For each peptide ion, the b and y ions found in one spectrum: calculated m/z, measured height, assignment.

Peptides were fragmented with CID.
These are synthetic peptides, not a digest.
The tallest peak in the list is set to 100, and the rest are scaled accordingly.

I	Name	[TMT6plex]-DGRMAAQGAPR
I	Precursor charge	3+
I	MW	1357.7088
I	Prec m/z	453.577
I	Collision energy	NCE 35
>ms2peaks
175.119	15 y1
200.619	1 y4(2+)
272.172	8 y2
279.664	13 b3(2+)
343.209	3 y3
345.197	31 b1
380.702	4 b5(2+)
400.230	22 y4
401.205	7 y8(2+)
402.219	6 b2
416.221	6 b6(2+)
479.256	2 y9(2+)
480.250	6 b7(2+)
507.767	100 y10(2+)
508.761	35 b8(2+)
528.289	12 y5
544.279	53 b9(2+)
558.320	2 b3
592.806	10 b10(2+)
599.326	11 y6
670.363	6 y7
689.360	1 b4
801.404	6 y8

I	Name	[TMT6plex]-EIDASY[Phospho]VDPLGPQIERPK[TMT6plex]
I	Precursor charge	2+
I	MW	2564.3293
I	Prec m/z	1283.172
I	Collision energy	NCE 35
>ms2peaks
376.276	1 y1
472.297	2 b2
473.328	2 y2
587.324	17 b3
629.430	4 y3
658.361	4 b4
682.417	3 y10(2+)
745.393	2 b5
758.472	2 y4
871.556	1 y5
988.423	2 b6
990.014	3 y15(2+)
1047.011	1 b16(2+)
1087.491	6 b7
1095.538	1 b17(2+)
1096.668	5 y7
1104.069	18 y17(2+)
1153.689	12 y8
1202.518	79 b8
1266.773	1 y9
1363.826	100 y10
1412.655	4 b10
1469.676	2 b11
1478.853	5 y11
1577.921	1 y12
1936.914	3 b15
1979.020	7 y15

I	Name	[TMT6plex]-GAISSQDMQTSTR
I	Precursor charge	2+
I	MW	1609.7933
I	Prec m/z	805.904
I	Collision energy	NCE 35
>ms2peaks
287.192	9 b1
358.229	19 b2
363.199	2 y3
464.246	3 y4
471.313	21 b3
558.345	13 b4
592.305	3 y5
627.293	3 y11(2+)
645.377	7 b5
662.812	3 y12(2+)
723.345	100 y6
773.435	21 b6
838.372	7 y7
888.462	98 b7
966.431	5 y8
1019.503	13 b8
1053.463	16 y9
1140.495	30 y10
1147.562	14 b9
1248.609	5 b10
1253.579	12 y11
1324.616	5 y12
1335.641	2 b11
1436.689	6 b12

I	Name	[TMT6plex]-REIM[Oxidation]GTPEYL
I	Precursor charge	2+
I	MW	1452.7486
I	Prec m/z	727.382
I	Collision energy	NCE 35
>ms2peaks
295.165	17 y2
386.271	9 b1
416.731	2 b5(2+)
467.255	14 b6(2+)
515.314	14 b2
521.261	57 y4
580.303	100 b8(2+)
622.308	3 y5
628.398	12 b3
661.834	86 b9(2+)
679.330	3 y6
775.433	12 b4
826.365	4 y7
832.455	5 b5
933.503	60 b6
939.449	4 y8
1159.598	18 b8
1322.661	2 b9

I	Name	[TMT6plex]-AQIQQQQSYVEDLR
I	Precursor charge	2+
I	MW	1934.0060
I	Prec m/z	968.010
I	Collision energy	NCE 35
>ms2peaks
288.203	39 y2
301.207	8 b1
403.230	7 y3
429.266	33 b2
532.273	5 y4
542.350	25 b3
631.341	8 y5
670.409	27 b4
753.881	2 y12(2+)
794.404	10 y6
798.467	26 b5
817.910	1 y13(2+)
881.436	22 y7
926.526	25 b6
1009.495	13 y8
1054.584	25 b7
1137.553	15 y9
1141.616	13 b8
1265.612	19 y10
1304.680	13 b9
1393.671	24 y11
1403.748	18 b10
1506.755	15 y12
1532.791	15 b11
1634.813	12 y13
1647.818	100 b12
1760.902	9 b13